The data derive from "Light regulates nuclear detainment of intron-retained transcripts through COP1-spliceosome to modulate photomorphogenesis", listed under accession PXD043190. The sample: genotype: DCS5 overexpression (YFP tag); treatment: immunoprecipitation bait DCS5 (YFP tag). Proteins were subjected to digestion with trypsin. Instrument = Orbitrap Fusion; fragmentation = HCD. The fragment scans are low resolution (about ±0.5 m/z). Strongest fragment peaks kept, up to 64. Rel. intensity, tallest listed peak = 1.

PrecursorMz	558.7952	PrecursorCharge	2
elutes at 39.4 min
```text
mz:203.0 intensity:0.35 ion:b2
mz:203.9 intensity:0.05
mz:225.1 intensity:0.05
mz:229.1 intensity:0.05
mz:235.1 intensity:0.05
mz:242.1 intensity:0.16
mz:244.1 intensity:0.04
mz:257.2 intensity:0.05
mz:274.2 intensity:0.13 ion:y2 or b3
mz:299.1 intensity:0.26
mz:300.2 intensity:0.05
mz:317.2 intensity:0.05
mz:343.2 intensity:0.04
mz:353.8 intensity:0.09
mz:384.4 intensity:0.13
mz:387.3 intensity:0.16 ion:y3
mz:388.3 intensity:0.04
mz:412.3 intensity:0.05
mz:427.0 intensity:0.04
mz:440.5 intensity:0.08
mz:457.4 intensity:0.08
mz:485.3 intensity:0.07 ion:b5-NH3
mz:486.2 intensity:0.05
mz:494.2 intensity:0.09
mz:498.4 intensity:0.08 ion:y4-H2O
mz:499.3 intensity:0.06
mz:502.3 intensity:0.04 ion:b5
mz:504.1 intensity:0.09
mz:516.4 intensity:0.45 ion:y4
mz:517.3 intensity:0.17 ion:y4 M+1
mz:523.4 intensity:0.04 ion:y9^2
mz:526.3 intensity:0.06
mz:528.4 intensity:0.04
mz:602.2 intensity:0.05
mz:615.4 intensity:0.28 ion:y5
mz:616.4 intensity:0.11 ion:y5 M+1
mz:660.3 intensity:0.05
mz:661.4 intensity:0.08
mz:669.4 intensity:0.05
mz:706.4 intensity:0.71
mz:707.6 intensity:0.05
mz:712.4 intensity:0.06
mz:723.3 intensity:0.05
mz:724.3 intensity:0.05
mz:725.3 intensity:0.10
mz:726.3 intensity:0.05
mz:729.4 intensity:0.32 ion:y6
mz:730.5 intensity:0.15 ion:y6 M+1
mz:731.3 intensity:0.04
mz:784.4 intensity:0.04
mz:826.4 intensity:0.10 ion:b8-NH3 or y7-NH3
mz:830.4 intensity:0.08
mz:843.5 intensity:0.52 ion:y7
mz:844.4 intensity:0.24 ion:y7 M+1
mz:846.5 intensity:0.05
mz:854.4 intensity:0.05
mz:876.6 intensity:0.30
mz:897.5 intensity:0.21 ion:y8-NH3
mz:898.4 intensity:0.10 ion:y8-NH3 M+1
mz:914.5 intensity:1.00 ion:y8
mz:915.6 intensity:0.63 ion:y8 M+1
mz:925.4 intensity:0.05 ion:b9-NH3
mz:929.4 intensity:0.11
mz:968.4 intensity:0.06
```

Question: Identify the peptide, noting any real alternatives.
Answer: AMANNVELVR
Probability: 0.99

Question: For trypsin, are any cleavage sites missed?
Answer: Zero missed sites.